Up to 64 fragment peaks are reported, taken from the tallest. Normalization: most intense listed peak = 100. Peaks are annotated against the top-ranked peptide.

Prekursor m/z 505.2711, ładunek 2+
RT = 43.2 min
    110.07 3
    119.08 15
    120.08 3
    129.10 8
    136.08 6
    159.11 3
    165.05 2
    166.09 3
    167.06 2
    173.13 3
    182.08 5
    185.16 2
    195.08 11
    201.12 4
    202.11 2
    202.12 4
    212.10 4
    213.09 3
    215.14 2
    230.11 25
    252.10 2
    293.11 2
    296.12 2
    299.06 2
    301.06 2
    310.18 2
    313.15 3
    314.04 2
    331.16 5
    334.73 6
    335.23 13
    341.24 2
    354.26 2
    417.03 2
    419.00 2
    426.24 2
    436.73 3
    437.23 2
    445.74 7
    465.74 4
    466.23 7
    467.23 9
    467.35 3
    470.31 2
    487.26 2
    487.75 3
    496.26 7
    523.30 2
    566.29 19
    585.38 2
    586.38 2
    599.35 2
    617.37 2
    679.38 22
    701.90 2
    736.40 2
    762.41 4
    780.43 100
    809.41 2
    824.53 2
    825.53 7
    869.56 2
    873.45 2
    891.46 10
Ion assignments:
y1 +Y	182.08
y3 +RE	467.23
y4 +V	566.29
y5 +L	679.38
y6 +T	780.43
b2 +TQ	230.11
b3 +T	331.16
y2-H2O	293.11
y6-H2O	762.41
y7-NH3	891.46
y7-H2O 2+	445.74
b2-H2O	212.10
b2-NH3	213.09
b3-H2O	313.15
b4-H2O	426.24
a2	202.12
parent-H2O 2+	496.26
internal-TL	215.14
internal-TLVR	470.31
immonium Y	136.08
Proposed peptide: TQTLVREY
Match confidence: 99%
Other possibilities: -
PTMs: none | Mass error: +3.6 ppm | Intensity explained: 61% | Precursor neutral mass: 1008.528 Da | Stretches of unproven order: T1-Q2, R6-E7

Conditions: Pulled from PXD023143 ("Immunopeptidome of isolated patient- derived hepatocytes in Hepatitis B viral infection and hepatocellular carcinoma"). The sample was sourced from Homo sapiens. Peptides analyzed as is, no protease digest. Tandem mass spectra were obtained on Orbitrap Fusion Lumos by means of HCD fragmentation.